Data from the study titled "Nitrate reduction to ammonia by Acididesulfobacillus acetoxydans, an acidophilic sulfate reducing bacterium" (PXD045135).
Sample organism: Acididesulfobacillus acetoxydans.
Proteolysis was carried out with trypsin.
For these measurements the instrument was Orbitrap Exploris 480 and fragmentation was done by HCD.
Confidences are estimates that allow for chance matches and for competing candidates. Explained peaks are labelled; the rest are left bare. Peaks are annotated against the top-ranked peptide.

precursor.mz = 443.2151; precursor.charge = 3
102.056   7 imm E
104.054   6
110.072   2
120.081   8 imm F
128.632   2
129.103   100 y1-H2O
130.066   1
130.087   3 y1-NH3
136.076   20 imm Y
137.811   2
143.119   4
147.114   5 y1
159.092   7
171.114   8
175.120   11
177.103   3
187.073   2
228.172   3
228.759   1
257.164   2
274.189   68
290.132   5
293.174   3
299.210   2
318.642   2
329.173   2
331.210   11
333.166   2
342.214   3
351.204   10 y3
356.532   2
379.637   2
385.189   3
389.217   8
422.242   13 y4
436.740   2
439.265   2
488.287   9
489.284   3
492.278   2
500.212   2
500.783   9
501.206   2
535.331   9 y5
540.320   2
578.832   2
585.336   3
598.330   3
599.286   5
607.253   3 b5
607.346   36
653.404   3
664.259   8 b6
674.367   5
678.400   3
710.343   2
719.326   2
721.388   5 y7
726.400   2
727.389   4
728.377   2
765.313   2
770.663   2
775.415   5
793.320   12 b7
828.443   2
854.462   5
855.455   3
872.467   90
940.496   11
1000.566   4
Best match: GRDDYGELAGFK
Confidence in the match: 99%
Modified residues: none
Formula: C58H86N16O20
Explained intensity: 34%
Protein match: Cob(I)alamin adenosyltransferase (DEACI_1896, A0A8S0WFP7)
Location: 45-56
Residues whose order the peaks leave open: G1-Y5, G10-F11
Likely also present: IGGVKPTWVDVR (3+), giving 171.11 [b2]; 175.12 [y1]; 274.19 [y2]; 389.22 [y3]; 488.29 [y4]; 653.40 [b7]; 674.37 [y5]; 775.42 [y6]; 872.47 [y7]; 1000.57 [y8]